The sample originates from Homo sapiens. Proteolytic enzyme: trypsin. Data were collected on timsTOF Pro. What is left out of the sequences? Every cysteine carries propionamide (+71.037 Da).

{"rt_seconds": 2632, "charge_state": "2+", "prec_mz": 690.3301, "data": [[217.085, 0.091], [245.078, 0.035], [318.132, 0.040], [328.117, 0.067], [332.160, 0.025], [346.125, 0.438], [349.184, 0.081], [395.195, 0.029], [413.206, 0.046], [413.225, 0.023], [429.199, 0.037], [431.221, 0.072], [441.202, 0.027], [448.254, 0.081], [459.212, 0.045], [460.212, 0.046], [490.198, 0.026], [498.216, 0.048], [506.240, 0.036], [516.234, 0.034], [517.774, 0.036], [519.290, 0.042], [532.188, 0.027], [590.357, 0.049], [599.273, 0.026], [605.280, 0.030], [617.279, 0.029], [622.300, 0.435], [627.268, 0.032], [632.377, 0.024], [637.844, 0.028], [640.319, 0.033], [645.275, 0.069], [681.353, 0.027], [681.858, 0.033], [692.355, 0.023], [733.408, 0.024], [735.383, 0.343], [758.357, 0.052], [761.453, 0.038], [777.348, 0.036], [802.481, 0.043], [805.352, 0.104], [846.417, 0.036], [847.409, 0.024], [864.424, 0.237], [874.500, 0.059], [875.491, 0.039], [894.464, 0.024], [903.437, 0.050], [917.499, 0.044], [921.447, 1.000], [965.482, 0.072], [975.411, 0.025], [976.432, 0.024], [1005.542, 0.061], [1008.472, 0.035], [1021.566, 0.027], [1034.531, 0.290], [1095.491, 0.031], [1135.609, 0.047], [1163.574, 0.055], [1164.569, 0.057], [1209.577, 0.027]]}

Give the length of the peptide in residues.
Residues: 12.

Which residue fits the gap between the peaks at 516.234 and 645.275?
It works out to 129.041, which fits glutamate (E) (residue mass 129.043).

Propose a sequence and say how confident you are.
#1 TDEIGEICVSSR 99%

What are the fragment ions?
y3 at 349.184, y4 at 448.254, y5 at 622.300, y6 at 735.383, y7 at 864.424, y8 at 921.447, y9 at 1034.531, y9^2 at 517.774, y10 at 1163.574, b2 at 217.085, b3 at 346.125, b4 at 459.212, b5 at 516.234, b6 at 645.275, b7 at 758.357, y3-NH3 at 332.160, y4-NH3 at 431.221, y5-NH3 at 605.280, y7-H2O at 846.417, y7-NH3 at 847.409, y8-H2O at 903.437, b3-H2O at 328.117, b4-H2O at 441.202, b5-H2O at 498.216, b6-H2O at 627.268, a3 at 318.132, a6 at 617.279, internal DE at 245.078, internal EIGE at 429.199, y10 isotope at 1164.569

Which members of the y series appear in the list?
y3, y4, y5, y6, y7, y8, y9 and y10.

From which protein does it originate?
Disco-interacting protein 2 homolog B (DIP2B, Q9P265), residues 746 to 757.

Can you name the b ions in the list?
b2, b3, b4, b5, b6 and b7.

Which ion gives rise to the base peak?
What appears at m/z 921.447 is y8, namely the last 8 residues (GEICVSSR), charge 1+.